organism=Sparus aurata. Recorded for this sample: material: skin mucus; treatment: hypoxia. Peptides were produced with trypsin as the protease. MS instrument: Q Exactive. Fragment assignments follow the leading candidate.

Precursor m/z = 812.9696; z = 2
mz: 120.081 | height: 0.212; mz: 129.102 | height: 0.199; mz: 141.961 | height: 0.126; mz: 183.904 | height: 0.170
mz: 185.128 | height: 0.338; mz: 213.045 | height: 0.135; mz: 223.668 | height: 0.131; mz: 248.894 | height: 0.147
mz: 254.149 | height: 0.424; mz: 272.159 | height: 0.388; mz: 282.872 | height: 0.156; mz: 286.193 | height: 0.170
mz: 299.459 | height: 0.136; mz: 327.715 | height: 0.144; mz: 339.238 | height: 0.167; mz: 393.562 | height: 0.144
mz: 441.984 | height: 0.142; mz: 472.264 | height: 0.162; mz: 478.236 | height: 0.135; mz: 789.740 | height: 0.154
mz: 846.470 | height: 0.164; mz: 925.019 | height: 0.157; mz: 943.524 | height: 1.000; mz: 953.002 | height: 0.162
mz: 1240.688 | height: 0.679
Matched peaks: imm(F) at 120.081, y1-H2O at 129.102, b2 at 185.128, b3-H2O at 254.149, b3 at 272.159, y9++ at 472.264, y8 at 846.470, y9 at 943.524, y12 at 1240.688
Interpretation: LASIPSLPPAVADFVK - fairly high, 90%
Formula: C77H125N17O21; Precursor mass error: +0.6 ppm; Intensity explained: 60%; Cleavages seen: 5 of 15; Measured neutral mass: 1623.925 Da; Order not shown by the fragments: L1-A2, P5-L7, P9-K16